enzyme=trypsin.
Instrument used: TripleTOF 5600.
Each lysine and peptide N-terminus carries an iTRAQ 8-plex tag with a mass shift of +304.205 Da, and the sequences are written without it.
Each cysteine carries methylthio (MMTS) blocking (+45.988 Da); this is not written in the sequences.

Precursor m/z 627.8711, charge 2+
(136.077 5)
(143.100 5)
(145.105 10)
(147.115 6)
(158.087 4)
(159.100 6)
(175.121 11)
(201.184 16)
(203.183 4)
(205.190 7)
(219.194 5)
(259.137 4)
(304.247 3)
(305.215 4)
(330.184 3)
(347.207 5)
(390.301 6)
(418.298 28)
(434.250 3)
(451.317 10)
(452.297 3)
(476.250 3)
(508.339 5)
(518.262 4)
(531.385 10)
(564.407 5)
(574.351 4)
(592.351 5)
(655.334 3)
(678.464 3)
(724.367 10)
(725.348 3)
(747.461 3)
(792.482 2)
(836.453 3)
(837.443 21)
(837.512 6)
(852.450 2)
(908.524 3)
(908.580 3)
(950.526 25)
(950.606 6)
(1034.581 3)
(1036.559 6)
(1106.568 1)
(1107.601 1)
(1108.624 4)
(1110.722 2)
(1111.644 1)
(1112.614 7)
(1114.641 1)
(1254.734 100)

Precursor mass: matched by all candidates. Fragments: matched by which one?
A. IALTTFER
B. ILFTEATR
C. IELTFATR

B, namely ILFTEATR. Matched b and y ions by option: 3 for A, 7 for B and 5 for C.

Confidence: firm, 98%
Ion assignments: y(1) = 175.121 | y(3) = 347.207 | y(4) = 476.250 | y(6) = 724.367 | y(7) = 837.443 | b(1) = 418.298 | b(2) = 531.385 | b(3) = 678.464 | y(2)-NH3 = 259.137 | y(3)-NH3 = 330.184 | a(1) = 390.301 | cleaved tag = 305.215